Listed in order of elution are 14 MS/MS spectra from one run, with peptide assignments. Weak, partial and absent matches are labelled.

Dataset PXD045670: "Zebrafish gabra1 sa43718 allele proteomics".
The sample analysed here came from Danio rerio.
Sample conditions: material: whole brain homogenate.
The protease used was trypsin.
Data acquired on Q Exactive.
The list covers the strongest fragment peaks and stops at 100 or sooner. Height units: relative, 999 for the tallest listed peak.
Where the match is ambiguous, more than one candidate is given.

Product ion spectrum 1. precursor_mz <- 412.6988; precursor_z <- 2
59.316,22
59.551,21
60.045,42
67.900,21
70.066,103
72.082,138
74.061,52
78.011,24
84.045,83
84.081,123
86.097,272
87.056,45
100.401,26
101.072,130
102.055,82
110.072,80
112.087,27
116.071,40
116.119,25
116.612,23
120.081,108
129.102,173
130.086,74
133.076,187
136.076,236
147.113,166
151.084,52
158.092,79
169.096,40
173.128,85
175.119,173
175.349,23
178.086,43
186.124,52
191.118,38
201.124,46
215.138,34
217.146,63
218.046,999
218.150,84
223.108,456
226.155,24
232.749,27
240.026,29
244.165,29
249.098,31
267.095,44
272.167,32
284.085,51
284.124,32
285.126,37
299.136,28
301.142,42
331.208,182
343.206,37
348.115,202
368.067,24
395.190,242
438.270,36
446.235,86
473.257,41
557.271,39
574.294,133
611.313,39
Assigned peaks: a2 (223.108), immonium Y (136.076), y3 (331.208), y1 (175.119), immonium V (72.082), y5 (574.294), immonium Q (101.072), y4 (446.235), immonium Q-NH3 (84.045), y1-NH3 (158.092), a1 (60.045), y5-NH3 (557.271), immonium R-NH3 (112.087)
Top candidate: SYQDGVR
P(correct): 70%
Other contenders: other - 30%

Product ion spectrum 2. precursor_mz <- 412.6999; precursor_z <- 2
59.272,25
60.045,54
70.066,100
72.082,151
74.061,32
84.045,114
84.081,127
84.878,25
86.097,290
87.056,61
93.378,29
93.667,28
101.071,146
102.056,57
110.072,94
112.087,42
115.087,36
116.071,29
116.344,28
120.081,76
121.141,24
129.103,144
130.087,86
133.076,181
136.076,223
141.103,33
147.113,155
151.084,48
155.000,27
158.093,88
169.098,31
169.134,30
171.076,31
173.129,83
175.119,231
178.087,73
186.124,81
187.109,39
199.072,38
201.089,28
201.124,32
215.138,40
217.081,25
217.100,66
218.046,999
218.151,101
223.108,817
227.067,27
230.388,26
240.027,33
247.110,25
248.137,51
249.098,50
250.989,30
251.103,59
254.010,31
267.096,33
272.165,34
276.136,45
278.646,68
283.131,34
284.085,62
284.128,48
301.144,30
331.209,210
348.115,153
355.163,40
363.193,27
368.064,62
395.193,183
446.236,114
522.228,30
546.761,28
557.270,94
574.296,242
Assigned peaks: a2 (223.108), y5 (574.296), y1 (175.119), immonium Y (136.076), y3 (331.209), immonium V (72.082), immonium Q (101.071), y4 (446.236), immonium Q-NH3 (84.045), y5-NH3 (557.270), y1-NH3 (158.093), y5-H2O++ (278.646), b2 (251.103), a1 (60.045), immonium R-NH3 (112.087)
Top candidate: SYQDGVR
P(correct): 70%
Other contenders: other - 30%

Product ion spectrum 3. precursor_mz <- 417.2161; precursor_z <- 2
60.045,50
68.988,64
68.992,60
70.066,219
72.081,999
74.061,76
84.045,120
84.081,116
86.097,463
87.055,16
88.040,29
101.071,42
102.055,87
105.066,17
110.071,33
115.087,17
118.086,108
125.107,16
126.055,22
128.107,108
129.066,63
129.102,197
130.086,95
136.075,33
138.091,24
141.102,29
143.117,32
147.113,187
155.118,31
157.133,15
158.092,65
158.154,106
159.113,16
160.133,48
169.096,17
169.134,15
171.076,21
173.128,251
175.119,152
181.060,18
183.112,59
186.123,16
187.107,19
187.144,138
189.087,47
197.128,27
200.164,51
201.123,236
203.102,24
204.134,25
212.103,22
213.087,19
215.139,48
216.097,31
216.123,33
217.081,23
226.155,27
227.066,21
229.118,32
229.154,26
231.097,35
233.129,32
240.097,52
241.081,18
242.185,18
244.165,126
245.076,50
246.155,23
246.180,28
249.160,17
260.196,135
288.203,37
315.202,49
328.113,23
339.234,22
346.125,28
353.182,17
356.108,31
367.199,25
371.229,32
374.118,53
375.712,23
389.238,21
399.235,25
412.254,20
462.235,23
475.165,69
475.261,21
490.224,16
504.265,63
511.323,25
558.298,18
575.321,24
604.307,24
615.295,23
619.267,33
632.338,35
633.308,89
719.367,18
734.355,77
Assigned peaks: immonium V (72.081), immonium L/I (86.097), a2 (173.128), b2 (201.123), y1-H2O (129.102), y1 (147.113), y2 (260.196), immonium E-H2O (84.045), immonium K-NH3 (84.081), y1-NH3 (130.086), y5 (633.308), immonium E (102.055), y6 (734.355), immonium T (74.061), int. TEDE (475.165), y4 (504.265), b2-H2O (183.112), int. EDE (374.118), int. ED (245.076), int. TE (231.097), y3-H2O (371.229), int. EDE-H2O (356.108), immonium D (88.040), int. TED (346.125), int. TE-CO (203.102), int. TED-H2O (328.113), y5-H2O (615.295), int. ED-CO (217.081), int. ED-H2O (227.066), y3 (389.238), int. TE-H2O (213.087), y2-H2O (242.185)
Top candidate: VTEDEIK
P(correct): 85%
Other contenders: VTEDELK - 10%
The sequence fits with Ile and with Leu.
PTMs: none
Elemental formula: C35H60N8O15
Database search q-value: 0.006

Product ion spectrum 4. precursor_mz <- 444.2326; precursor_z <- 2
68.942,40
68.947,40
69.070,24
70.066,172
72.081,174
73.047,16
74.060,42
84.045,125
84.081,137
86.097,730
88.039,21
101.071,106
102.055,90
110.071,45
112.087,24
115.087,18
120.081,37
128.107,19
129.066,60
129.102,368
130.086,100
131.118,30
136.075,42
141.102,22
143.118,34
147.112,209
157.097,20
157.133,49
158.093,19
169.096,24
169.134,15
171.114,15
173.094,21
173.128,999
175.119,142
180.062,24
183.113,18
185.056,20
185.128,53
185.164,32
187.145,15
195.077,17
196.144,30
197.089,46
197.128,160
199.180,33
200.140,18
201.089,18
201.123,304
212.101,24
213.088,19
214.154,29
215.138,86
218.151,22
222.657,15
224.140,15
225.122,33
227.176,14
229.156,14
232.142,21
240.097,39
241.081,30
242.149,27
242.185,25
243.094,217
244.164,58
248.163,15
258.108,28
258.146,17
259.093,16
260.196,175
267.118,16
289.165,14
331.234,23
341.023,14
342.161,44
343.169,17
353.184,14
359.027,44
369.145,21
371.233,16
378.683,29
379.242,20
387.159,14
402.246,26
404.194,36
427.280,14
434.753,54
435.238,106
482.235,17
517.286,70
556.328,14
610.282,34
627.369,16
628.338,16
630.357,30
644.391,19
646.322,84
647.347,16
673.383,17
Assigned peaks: nothing assigned
Top candidate: unidentified

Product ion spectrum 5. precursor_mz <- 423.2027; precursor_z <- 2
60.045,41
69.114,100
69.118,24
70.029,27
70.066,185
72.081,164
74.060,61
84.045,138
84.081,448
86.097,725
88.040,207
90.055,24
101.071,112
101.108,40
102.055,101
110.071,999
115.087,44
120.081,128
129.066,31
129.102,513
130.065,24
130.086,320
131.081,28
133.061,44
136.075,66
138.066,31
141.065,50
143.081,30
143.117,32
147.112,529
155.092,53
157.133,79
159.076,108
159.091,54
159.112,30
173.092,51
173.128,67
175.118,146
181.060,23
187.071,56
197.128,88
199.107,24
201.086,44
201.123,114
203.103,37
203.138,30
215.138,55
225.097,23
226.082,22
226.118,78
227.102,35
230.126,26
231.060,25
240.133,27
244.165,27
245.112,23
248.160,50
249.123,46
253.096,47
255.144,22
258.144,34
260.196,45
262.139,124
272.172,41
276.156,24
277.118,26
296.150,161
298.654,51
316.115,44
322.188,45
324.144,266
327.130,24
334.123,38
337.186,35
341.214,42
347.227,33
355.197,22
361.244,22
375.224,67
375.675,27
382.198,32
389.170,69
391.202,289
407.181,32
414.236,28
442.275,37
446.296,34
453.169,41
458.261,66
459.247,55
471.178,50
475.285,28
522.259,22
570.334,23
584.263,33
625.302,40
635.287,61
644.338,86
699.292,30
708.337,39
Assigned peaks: nothing assigned
Top candidate: no reliable match

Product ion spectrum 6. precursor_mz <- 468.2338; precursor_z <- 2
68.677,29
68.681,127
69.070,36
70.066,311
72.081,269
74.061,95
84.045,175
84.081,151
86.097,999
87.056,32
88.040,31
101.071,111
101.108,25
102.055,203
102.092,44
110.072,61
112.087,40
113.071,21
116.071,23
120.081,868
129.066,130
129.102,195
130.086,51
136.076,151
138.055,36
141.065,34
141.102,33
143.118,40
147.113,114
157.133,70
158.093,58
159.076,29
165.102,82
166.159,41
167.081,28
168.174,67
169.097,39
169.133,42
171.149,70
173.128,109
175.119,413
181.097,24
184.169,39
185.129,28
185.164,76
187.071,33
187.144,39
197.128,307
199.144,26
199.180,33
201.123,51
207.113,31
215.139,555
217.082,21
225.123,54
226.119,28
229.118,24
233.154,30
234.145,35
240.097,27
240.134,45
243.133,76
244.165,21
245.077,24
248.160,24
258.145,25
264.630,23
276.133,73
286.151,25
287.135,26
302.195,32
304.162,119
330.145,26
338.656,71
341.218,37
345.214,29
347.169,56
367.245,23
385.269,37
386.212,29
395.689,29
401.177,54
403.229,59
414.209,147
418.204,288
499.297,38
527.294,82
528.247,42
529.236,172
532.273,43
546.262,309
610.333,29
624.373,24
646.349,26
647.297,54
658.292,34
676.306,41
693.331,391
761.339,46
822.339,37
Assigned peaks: immonium L/I (86.097), immonium F (120.081), a2 (215.139), y1 (175.119), y5 (693.331), y4 (546.262), y3 (418.204), a1 (102.055), immonium E-H2O (84.045), y4-NH3 (529.236), y2 (304.162), immonium Q (101.071), b2 (243.133), int. FQ (276.133), y5-NH3++ (338.656), y1-NH3 (158.093), y5++ (347.169), y3-NH3 (401.177), b2-H2O (225.123), b6 (761.339), y4-H2O (528.247), y5-NH3 (676.306), immonium R-NH3 (112.087), immonium N (87.056), y2-NH3 (287.135), y2-H2O (286.151), y4-H2O++ (264.630)
Top candidate: EIFQNER
P(correct): 85%
Other contenders: other - 15%
PTMs: none
Elemental formula: C40H62N12O14
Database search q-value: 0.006
Protein: NAD(P) transhydrogenase, mitochondrial isoform X1 (nnt, A0AC58I8H8)
Location: 60-66
Probably mixed in: RAGELTEDEVER, charge 3, m/z 468.56; its peaks: y3 (403.229), b4 (414.209), b5 (527.294), y4 (532.273), y5 (647.297)

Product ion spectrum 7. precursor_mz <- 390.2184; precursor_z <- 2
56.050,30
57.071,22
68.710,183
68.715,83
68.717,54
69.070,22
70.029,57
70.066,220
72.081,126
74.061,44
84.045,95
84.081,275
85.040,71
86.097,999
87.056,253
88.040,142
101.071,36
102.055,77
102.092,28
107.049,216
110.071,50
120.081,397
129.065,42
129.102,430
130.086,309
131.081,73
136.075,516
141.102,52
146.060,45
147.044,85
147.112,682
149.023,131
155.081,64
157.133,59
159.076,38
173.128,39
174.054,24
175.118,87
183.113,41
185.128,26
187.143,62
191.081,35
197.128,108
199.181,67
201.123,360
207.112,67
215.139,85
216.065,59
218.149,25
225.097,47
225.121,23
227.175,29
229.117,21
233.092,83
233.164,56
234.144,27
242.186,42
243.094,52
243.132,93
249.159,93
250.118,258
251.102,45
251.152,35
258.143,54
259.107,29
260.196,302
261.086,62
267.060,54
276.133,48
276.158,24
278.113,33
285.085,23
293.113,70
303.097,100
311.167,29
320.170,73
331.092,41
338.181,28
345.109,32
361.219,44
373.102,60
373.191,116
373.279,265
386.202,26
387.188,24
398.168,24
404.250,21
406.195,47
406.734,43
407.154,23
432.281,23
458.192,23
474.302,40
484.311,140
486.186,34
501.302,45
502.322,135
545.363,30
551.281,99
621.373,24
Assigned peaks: nothing assigned
Top candidate: no reliable match

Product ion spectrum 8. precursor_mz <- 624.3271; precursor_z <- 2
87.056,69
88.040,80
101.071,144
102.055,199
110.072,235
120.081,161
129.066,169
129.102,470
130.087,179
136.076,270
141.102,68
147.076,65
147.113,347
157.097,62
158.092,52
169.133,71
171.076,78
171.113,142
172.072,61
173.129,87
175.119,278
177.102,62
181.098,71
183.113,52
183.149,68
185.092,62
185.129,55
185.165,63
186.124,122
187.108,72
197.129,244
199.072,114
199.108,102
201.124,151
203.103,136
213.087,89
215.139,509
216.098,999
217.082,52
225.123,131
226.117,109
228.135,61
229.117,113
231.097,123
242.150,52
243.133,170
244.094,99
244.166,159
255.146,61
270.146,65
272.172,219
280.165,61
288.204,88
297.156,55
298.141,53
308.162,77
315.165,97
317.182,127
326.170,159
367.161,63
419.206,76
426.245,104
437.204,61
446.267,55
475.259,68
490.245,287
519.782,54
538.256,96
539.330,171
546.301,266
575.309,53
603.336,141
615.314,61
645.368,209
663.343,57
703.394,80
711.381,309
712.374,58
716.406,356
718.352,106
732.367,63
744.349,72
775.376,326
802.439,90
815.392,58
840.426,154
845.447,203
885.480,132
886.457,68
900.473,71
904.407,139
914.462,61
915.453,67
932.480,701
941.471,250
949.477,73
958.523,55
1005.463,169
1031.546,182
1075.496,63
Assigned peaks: b2 (216.098), y9 (932.480), y7 (716.406), y1 (175.119), y5 (546.301), y6 (645.368), y8 (845.447), immonium E (102.055), y10 (1031.546), b2-NH3 (199.072), b3 (315.165), immonium N (87.056), y4 (475.259), y9-NH3 (915.453), p-NH3++ (615.314), y9-H2O (914.462), b3-H2O (297.156), b3-NH3 (298.141), y1-NH3 (158.092), int. AVA (242.150)
Top candidate: TNVSEAVANSVR picked at isotope +1
P(correct): 90%
Other contenders: none close
PTMs: none
Elemental formula: C50H87N17O20
Probably mixed in: ELTEGDIAM[+15.9949]PR, charge 2, m/z 624.30; its peaks: b2 (243.133), y2 (272.172), y3 (419.206), y4 (490.245), y6 (718.352), y7 (775.376), y9 (1005.463)

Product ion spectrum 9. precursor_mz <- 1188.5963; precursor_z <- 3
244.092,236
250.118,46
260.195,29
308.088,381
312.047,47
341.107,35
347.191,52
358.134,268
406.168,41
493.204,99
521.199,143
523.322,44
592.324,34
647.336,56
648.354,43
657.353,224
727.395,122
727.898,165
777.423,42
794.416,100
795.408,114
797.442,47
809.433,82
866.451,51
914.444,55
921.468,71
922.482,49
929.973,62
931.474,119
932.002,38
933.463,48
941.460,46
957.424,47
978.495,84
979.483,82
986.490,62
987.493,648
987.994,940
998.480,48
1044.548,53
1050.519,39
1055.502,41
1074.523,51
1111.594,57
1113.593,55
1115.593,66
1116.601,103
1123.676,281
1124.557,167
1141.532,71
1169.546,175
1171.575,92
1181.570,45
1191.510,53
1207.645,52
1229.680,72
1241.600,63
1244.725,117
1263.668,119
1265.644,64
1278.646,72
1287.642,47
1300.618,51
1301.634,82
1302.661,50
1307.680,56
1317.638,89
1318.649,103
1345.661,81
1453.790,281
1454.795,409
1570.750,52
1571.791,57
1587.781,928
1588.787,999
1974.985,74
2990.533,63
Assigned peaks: nothing assigned
Top candidate: no peptide assigned

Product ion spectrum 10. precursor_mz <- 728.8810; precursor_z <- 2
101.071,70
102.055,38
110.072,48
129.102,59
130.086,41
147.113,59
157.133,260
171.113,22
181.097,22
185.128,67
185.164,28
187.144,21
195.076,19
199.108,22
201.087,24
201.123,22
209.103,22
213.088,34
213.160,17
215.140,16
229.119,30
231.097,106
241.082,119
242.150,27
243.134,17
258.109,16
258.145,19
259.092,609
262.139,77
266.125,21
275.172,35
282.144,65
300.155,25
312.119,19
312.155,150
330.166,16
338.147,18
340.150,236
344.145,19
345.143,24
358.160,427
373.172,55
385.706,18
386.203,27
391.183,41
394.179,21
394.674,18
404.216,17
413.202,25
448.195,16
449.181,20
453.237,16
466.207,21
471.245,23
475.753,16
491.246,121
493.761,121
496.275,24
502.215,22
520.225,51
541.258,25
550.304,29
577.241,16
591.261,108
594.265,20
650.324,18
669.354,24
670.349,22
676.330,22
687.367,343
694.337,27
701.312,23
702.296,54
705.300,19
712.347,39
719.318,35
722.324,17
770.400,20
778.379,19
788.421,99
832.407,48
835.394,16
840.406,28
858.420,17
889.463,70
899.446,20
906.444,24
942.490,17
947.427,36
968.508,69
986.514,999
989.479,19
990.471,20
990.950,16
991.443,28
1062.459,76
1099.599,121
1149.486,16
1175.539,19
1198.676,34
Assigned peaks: nothing assigned
Top candidate: no confident match
Several fragments fit a peptide of similar m/z: ALQEAHQQTLDDLQAEEDK, charge 3, m/z 728.01; its peaks: y1 (147.113), b2 (185.128), y2 (262.139), y3 (391.183), y4 (520.225), y5 (591.261), b6 (650.324), y6 (719.318), b7 (778.379), y7 (832.407), b8 (906.444), y8 (947.427), y9 (1062.459), y10 (1175.539)

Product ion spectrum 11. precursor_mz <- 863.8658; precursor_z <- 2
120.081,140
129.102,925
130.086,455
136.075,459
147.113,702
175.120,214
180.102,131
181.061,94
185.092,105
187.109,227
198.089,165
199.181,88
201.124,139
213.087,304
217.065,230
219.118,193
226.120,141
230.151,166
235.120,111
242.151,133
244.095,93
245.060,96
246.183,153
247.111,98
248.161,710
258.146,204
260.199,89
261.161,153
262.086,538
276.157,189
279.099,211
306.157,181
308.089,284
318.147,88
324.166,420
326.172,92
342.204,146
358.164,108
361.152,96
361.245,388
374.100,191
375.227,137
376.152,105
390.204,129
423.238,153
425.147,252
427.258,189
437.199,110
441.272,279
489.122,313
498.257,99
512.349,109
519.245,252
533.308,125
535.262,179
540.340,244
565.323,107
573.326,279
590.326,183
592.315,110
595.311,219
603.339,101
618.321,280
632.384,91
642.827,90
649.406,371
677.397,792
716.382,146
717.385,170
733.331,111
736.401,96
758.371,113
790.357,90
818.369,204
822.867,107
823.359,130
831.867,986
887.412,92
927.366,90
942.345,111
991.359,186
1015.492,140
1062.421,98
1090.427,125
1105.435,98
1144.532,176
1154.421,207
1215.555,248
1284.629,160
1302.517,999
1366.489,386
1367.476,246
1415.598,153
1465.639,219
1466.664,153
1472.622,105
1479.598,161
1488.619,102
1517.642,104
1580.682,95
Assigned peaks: p-CH4SO++ (831.867), y1-H2O (129.102), y1 (147.113), y1-NH3 (130.086), y4 (519.245), b2 (258.146), y2 (276.157), a2 (230.151), b7++ (437.199)
Top candidate: KEEEVEEM[+15.9949]GMNEEK
P(correct): 15%
Other contenders: KEEEVEEMGM[+15.9949]NEEK - 10%; other - 75%
The fragments leave the site open.

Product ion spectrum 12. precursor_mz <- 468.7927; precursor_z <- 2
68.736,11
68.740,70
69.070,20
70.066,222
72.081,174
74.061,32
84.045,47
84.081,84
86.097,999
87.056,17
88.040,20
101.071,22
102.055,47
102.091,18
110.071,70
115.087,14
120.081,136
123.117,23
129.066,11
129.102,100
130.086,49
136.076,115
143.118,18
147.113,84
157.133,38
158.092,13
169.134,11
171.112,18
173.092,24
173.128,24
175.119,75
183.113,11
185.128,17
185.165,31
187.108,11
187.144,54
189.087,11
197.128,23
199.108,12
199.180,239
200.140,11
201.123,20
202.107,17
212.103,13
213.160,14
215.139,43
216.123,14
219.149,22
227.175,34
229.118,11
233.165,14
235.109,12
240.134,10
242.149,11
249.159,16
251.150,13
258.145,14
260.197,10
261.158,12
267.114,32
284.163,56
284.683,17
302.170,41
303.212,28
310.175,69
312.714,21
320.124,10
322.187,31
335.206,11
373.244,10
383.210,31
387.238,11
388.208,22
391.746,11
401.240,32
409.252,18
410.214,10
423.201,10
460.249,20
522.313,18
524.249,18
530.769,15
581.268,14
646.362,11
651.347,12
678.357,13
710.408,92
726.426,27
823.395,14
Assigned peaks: immonium L/I (86.097), a2 (199.180), immonium V (72.081), immonium Y (136.076), y1-H2O (129.102), y6 (710.408), y1 (147.113), immonium K-NH3 (84.081), y2 (310.175), int. IST-H2O (284.163), int. TL-CO (187.144), y1-NH3 (130.086), int. TL (215.139), int. IST (302.170), b2 (227.175), immonium T (74.061), int. STLV (401.240), int. LV-CO (185.165), int. IS-CO (173.128), int. TL-H2O (197.128), int. IS (201.123), int. LV (213.160), int. ST (189.087), int. IS-H2O (183.113)
Top candidate: LISTLVYK
P(correct): 30%
Other contenders: other - 70%

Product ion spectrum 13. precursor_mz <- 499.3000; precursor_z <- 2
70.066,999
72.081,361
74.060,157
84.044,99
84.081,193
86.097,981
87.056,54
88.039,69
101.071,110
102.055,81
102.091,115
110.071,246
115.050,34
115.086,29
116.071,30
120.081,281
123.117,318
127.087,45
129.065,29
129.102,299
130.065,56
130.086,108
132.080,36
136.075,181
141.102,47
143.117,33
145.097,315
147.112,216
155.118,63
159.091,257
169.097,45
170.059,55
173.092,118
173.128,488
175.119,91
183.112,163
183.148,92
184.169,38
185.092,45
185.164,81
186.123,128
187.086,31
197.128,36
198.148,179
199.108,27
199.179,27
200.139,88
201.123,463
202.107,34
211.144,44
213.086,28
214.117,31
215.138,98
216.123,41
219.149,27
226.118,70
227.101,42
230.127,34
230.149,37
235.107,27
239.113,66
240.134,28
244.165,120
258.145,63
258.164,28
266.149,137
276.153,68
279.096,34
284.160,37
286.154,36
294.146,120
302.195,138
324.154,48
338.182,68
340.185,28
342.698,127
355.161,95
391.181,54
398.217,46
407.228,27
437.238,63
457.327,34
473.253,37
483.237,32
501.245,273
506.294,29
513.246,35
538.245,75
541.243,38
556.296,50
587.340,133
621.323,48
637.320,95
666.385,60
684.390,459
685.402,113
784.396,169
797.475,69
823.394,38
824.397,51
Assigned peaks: immonium P (70.066), immonium L/I (86.097), a2 (173.128), b2 (201.123), y6 (684.390), y1-H2O (129.102), y1 (147.112), immonium K-NH3 (84.081), b2-H2O (183.112), immonium T (74.060), y5 (587.340), y6++ (342.698), y1-NH3 (130.086), immonium E-H2O (84.044), immonium E (102.055), y7 (797.475), int. LPPE (437.238), y6-H2O (666.385), int. PPE (324.154), y2-H2O (230.149), int. PEI (340.185)
Top candidate: SLLPPEITK
P(correct): 70%
Other contenders: other - 30%
Probably mixed in: TAWVFDEK, charge 2, m/z 498.25; its peaks: b2 (173.092), y2 (276.153), y3 (391.181), y4 (538.245), y5 (637.320), y6 (823.394)

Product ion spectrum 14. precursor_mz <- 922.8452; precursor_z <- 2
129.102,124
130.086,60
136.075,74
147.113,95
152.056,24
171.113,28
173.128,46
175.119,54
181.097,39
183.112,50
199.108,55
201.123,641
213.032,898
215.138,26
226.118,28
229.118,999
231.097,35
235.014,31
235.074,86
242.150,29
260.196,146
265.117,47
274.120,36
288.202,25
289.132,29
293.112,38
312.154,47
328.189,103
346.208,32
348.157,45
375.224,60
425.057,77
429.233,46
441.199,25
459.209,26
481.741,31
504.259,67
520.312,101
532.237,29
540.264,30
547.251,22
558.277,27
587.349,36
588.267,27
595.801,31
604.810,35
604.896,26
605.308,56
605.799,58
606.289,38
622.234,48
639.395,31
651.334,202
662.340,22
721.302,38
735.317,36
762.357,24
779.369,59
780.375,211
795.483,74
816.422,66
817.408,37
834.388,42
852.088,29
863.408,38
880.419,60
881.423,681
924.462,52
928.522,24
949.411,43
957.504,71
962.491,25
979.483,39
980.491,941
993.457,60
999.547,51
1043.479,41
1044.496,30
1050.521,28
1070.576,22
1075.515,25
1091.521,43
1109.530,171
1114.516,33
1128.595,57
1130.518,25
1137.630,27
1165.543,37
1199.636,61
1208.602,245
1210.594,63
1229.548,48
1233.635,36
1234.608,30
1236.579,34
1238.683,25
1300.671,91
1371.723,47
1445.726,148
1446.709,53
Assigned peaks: nothing assigned
Top candidate: no reliable match